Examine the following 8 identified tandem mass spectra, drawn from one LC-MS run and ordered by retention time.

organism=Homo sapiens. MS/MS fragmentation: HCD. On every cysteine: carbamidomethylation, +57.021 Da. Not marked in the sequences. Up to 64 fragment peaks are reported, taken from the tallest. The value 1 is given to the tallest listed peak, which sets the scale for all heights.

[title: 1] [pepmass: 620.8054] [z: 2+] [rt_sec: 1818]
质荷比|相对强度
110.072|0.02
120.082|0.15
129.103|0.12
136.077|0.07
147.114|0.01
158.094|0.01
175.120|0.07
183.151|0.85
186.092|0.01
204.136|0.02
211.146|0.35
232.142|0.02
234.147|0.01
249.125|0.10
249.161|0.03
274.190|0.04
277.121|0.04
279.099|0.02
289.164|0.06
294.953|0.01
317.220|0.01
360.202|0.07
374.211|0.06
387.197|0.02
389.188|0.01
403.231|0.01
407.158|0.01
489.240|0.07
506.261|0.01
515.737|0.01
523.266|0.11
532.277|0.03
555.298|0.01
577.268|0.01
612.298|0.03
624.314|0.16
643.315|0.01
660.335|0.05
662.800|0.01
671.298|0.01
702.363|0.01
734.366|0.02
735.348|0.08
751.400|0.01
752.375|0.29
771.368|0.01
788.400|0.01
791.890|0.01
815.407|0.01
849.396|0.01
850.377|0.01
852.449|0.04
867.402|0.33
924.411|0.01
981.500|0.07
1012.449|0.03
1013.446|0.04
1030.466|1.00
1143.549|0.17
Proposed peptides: {"PIYDQTYAGGR": "99%"}
PTMs: none
Intensity explained: 80%
Residues the ladder does not order: none
Assigned peaks:
| m/z | ion |
|---|---|
| 1030.466 | y9+ |
| 183.151 | a2+ |
| 211.146 | b2+ |
| 867.402 | y8+ |
| 752.375 | y7+ |
| 1143.549 | y10+ |
| 624.314 | y6+ |
| 523.266 | y5+ |
| 735.348 | y7-NH3+ |
| 489.240 | b4+ |
| 136.077 | imm(Y) |
| 360.202 | y4+ |
| 175.120 | y1+ |
| 374.211 | b3+ |
| 289.164 | y3+ |
| 1013.446 | y9-NH3+ |
| 1012.449 | y9-H2O+ |
| 612.298 | precursor-NH3++ |
| 734.366 | y7-H2O+ |
| 279.099 | internal YD |
| 232.142 | y2+ |
| 407.158 | internal YDQ |
| 158.094 | y1-NH3+ |
| 850.377 | y8-NH3+ |
| 849.396 | y8-H2O+ |
| 515.737 | y9++ |

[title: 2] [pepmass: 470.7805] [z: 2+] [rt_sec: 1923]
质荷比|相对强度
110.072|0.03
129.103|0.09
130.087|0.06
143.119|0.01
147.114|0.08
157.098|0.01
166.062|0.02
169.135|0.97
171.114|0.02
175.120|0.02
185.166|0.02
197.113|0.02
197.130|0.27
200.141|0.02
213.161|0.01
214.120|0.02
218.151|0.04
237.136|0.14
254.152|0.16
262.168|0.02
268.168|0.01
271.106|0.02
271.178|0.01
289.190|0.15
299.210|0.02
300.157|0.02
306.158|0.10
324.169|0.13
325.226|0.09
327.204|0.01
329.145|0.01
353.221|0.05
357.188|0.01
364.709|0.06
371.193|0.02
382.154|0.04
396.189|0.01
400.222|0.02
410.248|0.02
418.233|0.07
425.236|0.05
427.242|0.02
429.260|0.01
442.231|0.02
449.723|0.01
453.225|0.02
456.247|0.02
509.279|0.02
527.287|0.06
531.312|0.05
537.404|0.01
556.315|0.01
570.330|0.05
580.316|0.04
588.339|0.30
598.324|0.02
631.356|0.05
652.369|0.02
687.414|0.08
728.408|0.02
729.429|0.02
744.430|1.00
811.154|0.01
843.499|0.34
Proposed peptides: {"PVGVGLEAAK": "99%"}
PTMs: none
Intensity explained: 78%
Residues the ladder does not order: none
Assigned peaks:
| m/z | ion |
|---|---|
| 744.430 | y8+ |
| 169.135 | a2+ |
| 843.499 | y9+ |
| 588.339 | y6+ |
| 197.130 | b2+ |
| 254.152 | b3+ |
| 289.190 | y3+ |
| 129.103 | y1-H2O+ |
| 325.226 | a4+ |
| 147.114 | y1+ |
| 687.414 | y7+ |
| 418.233 | y4+ |
| 130.087 | y1-NH3+ |
| 570.330 | y6-H2O+ |
| 353.221 | b4+ |
| 531.312 | y5+ |
| 218.151 | y2+ |
| 371.193 | internal GLEA |
| 652.369 | b7+ |
| 400.222 | y4-H2O+ |
| 300.157 | internal GLE |
| 214.120 | internal GVG |
| 200.141 | y2-H2O+ |
| 171.114 | internal GL |
| 143.119 | internal GL-CO |
| 271.178 | y3-H2O+ |
| 157.098 | internal VG |
| 327.204 | internal GVGL |

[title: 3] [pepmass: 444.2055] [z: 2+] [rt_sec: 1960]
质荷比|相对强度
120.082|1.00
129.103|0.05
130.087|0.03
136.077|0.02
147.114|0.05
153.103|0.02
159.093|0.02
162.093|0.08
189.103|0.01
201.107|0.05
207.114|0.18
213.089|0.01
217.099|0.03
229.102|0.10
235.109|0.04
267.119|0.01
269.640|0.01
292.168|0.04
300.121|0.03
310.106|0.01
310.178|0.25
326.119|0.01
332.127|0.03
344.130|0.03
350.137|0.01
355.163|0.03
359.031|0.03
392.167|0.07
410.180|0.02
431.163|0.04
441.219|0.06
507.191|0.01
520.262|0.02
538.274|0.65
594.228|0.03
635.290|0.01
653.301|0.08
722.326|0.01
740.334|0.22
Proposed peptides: {"FSDPMYK": "99%"}
PTMs: none
Intensity explained: 92%
Residues the ladder does not order: none
Assigned peaks:
| m/z | ion |
|---|---|
| 120.082 | imm(F) |
| 538.274 | y4+ |
| 310.178 | y2+ |
| 740.334 | y6+ |
| 207.114 | a2+ |
| 229.102 | internal PM |
| 653.301 | y5+ |
| 392.167 | internal PMY |
| 441.219 | y3+ |
| 129.103 | y1-H2O+ |
| 147.114 | y1+ |
| 201.107 | internal PM-CO |
| 235.109 | b2+ |
| 292.168 | y2-H2O+ |
| 431.163 | internal SDPM |
| 300.121 | internal SDP |
| 332.127 | b3-H2O+ |
| 344.130 | internal DPM |
| 217.099 | b2-H2O+ |
| 130.087 | y1-NH3+ |
| 136.077 | imm(Y) |
| 520.262 | y4-H2O+ |
| 722.326 | y6-H2O+ |
| 213.089 | internal DP |
| 269.640 | y4++ |
| 507.191 | internal DPMY |
| 350.137 | b3+ |
| 635.290 | y5-H2O+ |

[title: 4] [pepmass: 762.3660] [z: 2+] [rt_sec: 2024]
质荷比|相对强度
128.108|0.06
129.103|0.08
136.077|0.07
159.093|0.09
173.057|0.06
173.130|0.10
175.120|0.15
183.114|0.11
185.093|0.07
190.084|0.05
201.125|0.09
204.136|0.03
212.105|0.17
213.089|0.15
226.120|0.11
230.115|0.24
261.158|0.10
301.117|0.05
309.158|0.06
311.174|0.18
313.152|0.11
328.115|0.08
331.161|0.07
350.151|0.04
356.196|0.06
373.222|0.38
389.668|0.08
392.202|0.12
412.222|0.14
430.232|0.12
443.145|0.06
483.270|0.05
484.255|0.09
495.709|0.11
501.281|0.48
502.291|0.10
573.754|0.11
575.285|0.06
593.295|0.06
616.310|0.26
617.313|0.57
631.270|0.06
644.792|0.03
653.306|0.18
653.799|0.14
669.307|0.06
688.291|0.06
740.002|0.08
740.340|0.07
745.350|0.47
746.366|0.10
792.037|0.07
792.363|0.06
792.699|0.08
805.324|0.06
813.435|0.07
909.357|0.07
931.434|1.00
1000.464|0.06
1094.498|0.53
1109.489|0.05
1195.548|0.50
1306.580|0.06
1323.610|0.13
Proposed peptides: {"VTQTYWEDQPTR": "99%"}
PTMs: none
Intensity explained: 68%
Residues the ladder does not order: V1-T2, P10-T11
Assigned peaks:
| m/z | ion |
|---|---|
| 931.434 | y7+ |
| 1094.498 | y8+ |
| 1195.548 | y9+ |
| 501.281 | y4+ |
| 745.350 | y6+ |
| 373.222 | y3+ |
| 616.310 | y5+ |
| 230.115 | internal TQ |
| 653.306 | y10-H2O++ |
| 311.174 | b3-H2O+ |
| 212.105 | internal TQ-H2O |
| 175.120 | y1+ |
| 412.222 | b4-H2O+ |
| 653.799 | y10-NH3++ |
| 1323.610 | y10+ |
| 430.232 | b4+ |
| 183.114 | b2-H2O+ |
| 313.152 | internal TQT-H2O |
| 226.120 | internal QP |
| 173.130 | a2+ |
| 159.093 | imm(W) |
| 484.255 | y4-NH3+ |
| 201.125 | b2+ |
| 331.161 | internal TQT |
| 136.077 | imm(Y) |
| 575.285 | b5-H2O+ |
| 1306.580 | y10-NH3+ |
| 593.295 | b5+ |
| 356.196 | y3-NH3+ |
| 483.270 | y4-H2O+ |
| 350.151 | internal YW |

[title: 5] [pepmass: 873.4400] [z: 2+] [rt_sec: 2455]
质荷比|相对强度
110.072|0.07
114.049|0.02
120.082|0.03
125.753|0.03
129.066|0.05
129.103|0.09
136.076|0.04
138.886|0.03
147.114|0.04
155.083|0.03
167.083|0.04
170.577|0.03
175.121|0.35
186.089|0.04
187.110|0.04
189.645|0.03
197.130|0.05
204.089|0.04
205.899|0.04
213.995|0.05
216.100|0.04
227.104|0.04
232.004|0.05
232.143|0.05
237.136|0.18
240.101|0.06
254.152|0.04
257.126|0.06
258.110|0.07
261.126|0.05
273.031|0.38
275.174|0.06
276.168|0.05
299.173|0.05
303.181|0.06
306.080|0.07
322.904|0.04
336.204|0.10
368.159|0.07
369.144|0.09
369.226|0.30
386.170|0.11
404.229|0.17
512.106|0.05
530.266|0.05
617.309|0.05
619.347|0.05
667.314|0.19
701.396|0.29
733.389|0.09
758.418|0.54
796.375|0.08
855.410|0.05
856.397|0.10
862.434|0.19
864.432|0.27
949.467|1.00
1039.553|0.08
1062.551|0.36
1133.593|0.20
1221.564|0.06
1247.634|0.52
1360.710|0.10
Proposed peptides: {"QGAEINAISENTETLR": "99%"}
PTMs: none
Intensity explained: 52%
Residues the ladder does not order: Q1-G2, T12-L15
Assigned peaks:
| m/z | ion |
|---|---|
| 949.467 | y8+ |
| 1247.634 | y11+ |
| 1062.551 | y9+ |
| 175.121 | y1+ |
| 864.432 | precursor-H2O++ |
| 1133.593 | y10+ |
| 862.434 | y7+ |
| 667.314 | b7-NH3+ |
| 386.170 | b4+ |
| 1360.710 | y12+ |
| 369.144 | b4-NH3+ |
| 733.389 | y6+ |
| 258.110 | internal GAE |
| 368.159 | b4-H2O+ |
| 240.101 | b3-NH3+ |
| 257.126 | b3+ |
| 299.173 | internal INA |
| 619.347 | y5+ |
| 129.066 | internal GA |
| 186.089 | b2+ |
| 216.100 | internal NT |

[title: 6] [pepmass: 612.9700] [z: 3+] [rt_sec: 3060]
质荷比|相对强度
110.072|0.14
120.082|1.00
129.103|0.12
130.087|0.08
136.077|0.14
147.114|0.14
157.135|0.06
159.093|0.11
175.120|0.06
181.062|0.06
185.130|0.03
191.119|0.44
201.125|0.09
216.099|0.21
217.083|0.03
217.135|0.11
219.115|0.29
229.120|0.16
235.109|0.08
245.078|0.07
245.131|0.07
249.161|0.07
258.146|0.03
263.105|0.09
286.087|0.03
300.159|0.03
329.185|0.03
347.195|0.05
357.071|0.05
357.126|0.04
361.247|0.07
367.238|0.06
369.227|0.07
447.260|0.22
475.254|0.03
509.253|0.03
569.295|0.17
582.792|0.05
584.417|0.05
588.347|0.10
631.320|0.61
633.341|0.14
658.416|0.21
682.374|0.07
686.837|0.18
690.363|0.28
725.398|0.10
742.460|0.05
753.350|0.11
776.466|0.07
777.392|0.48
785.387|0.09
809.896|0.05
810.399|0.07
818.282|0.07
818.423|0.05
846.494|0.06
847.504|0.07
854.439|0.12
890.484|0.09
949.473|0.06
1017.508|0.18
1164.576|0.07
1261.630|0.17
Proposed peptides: {"FALDEPFYEHLQAEK": "99%"}
PTMs: none
Intensity explained: 60%
Residues the ladder does not order: F1-A2, D4-E5, H10-L11, A13-E14
Assigned peaks:
| m/z | ion |
|---|---|
| 120.082 | imm(F) |
| 631.320 | y10++ |
| 191.119 | a2+ |
| 219.115 | b2+ |
| 1017.508 | y8+ |
| 686.837 | y11-H2O++ |
| 1261.630 | y10+ |
| 229.120 | internal LD |
| 136.077 | imm(Y) |
| 110.072 | imm(H) |
| 147.114 | y1+ |
| 854.439 | y7+ |
| 129.103 | y1-H2O+ |
| 217.135 | internal PF-CO |
| 753.350 | y12++ |
| 725.398 | y6+ |
| 201.125 | internal LD-CO |
| 130.087 | y1-NH3+ |
| 245.131 | internal PF |
| 1164.576 | y9+ |
| 810.399 | y13++ M+1 |
| 245.078 | internal DE |
| 157.135 | internal AL-CO |
| 582.792 | y9++ |
| 809.896 | y13++ |
| 347.195 | y3+ |
| 509.253 | y8++ |
| 217.083 | internal DE-CO |
| 258.146 | y2-H2O+ |
| 300.159 | internal ALD |
| 185.130 | internal AL |
| 475.254 | y4+ |
| 329.185 | y3-H2O+ |

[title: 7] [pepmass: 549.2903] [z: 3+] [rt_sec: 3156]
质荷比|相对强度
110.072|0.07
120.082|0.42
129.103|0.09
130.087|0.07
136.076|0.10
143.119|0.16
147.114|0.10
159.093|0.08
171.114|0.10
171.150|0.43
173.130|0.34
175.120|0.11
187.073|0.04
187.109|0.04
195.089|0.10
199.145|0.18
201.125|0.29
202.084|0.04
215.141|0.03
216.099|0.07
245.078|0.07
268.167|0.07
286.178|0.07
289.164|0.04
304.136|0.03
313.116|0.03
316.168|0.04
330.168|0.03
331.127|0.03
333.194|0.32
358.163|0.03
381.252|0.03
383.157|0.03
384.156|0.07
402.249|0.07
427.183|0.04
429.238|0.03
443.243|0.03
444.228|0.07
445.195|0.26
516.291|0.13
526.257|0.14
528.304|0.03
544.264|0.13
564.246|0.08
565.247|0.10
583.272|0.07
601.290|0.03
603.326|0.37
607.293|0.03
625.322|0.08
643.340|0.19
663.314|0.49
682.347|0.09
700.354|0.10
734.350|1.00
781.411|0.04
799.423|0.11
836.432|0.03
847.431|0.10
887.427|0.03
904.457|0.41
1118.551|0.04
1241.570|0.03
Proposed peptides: {"VVSLEDVGLADSQWK": "99%"}
PTMs: none
Intensity explained: 69%
Residues the ladder does not order: L4-E5, D11-Q13
Assigned peaks:
| m/z | ion |
|---|---|
| 734.350 | y6+ |
| 663.314 | y5+ |
| 171.150 | a2+ |
| 904.457 | y8+ |
| 173.130 | internal SL-CO |
| 333.194 | y2+ |
| 201.125 | internal SL |
| 445.195 | internal SLED |
| 643.340 | b6+ |
| 199.145 | b2+ |
| 143.119 | internal GL-CO |
| 799.423 | b8+ |
| 171.114 | internal GL |
| 147.114 | y1+ |
| 847.431 | y7+ |
| 129.103 | y1-H2O+ |
| 159.093 | imm(W) |
| 625.322 | b6-H2O+ |
| 130.087 | y1-NH3+ |
| 245.078 | internal ED |
| 444.228 | y3-NH3+ |
| 286.178 | b3+ |
| 216.099 | internal SQ |
| 268.167 | b3-H2O+ |
| 187.109 | internal VS |
| 781.411 | b8-H2O+ |
| 187.073 | internal AD |
| 1118.551 | y10+ |
| 316.168 | y2-NH3+ |
| 528.304 | b5+ |
| 358.163 | internal LED |
| 331.127 | internal DSQ |
| 313.116 | internal DSQ-H2O |
| 429.238 | internal VSLE |
| 443.243 | y3-H2O+ |
| 381.252 | b4-H2O+ |
| 330.168 | internal SLE |
| 887.427 | y8-NH3+ |

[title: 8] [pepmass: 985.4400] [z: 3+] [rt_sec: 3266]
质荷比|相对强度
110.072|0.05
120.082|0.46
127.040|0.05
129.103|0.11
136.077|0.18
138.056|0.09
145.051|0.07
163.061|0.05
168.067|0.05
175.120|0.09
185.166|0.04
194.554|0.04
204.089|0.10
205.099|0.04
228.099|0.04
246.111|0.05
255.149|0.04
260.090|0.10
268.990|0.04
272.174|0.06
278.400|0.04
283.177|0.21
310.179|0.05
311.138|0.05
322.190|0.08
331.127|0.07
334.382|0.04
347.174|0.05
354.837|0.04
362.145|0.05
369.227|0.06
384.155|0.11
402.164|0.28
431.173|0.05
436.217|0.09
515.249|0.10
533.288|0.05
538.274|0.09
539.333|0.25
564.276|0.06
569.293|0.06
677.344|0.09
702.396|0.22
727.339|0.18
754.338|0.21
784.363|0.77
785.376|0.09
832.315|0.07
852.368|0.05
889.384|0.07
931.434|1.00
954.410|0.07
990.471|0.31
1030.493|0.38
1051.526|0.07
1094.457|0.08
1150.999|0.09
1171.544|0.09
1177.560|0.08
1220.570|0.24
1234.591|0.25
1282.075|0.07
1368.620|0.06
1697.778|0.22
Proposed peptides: {"SGTFYVNTDRDDDYAGFVFGYQSSSR": "90%"}
PTMs: none
Intensity explained: 46%
Residues the ladder does not order: S1-T3, F4-A15
Assigned peaks:
| m/z | ion |
|---|---|
| 931.434 | y8+ |
| 784.363 | y7+ |
| 120.082 | imm(F) |
| 1030.493 | y9+ |
| 1234.591 | y11+ |
| 136.077 | imm(Y) |
| 727.339 | y6+ |
| 175.120 | y1+ |
| 436.217 | y4+ |
| 1177.560 | y10+ |
| 331.127 | internal NTD |
| 889.384 | b16++ |
| 954.410 | b17-NH3++ |
| 564.276 | y5+ |
| 246.111 | b3+ |
| 228.099 | b3-H2O+ |
| 205.099 | internal GF |